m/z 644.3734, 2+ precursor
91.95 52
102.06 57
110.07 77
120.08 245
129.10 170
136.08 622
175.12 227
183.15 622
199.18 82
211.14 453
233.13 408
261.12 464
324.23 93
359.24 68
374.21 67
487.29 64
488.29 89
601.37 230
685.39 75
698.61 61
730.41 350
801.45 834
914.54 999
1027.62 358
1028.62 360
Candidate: YPILAEIELAR (prob. 99%)
Modified residues: none; Elemental formula: C60H98N14O17; Precursor mass error: +6.8 ppm; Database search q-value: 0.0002; Protein: Vacuolin-A (vacA, O15706); Location: 544-554; Observed mass: 1286.732 Da; Order taken from the database: Y1-P2, L9-A10
Assigned peaks: 102.06 (imm. E), 136.08 (imm. Y), 175.12 (y1), 183.15 (internal PI-CO), 211.14 (internal PI), 233.13 (a2), 261.12 (b2), 324.23 (internal PIL), 359.24 (y3), 374.21 (b3), 487.29 (b4), 488.29 (y4), 601.37 (y5), 730.41 (y6), 801.45 (y7), 914.54 (y8), 1027.62 (y9), 1028.62 (y9 13C)

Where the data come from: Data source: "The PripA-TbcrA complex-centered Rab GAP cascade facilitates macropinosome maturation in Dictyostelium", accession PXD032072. Sample: Dictyostelium discoideum. Digestion was done with trypsin. The mass spectrometer used was Q Exactive, with HCD as the fragmentation method.